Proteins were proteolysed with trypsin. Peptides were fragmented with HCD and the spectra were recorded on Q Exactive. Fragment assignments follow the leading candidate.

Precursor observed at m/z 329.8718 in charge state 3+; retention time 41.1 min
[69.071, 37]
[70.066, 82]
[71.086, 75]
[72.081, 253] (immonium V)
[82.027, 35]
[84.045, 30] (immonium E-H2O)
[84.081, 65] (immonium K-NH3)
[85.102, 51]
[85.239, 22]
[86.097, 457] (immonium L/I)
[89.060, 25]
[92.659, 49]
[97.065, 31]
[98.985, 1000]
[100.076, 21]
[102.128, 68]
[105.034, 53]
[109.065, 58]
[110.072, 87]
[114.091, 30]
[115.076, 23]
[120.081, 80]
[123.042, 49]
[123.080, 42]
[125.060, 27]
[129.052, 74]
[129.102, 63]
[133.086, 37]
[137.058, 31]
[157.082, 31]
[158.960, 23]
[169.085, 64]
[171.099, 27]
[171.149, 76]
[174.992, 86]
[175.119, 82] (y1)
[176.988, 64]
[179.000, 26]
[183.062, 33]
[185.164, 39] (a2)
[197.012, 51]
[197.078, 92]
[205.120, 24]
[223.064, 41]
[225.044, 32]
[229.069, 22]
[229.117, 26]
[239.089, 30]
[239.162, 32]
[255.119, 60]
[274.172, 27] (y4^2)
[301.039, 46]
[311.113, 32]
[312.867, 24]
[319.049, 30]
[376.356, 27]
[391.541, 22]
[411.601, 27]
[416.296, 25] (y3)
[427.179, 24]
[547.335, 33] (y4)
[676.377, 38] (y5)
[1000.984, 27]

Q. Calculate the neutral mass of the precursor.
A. Using (m/z − 1.00728) × 3, the mass is 986.594 Da.

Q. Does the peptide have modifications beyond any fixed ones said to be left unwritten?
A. Nope.

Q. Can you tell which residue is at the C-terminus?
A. R (arginine).

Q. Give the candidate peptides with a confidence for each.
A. IVVEMIKR
Posterior probability: 0.95

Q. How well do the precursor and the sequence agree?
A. Calculated m/z 329.8722 implies an error of -1.1 ppm.

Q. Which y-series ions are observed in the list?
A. y1, y3, y4 and y5.

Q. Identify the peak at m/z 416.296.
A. Ion: y3. m/z: 416.296. Corresponds to the last 3 residues (IKR), charge 1+.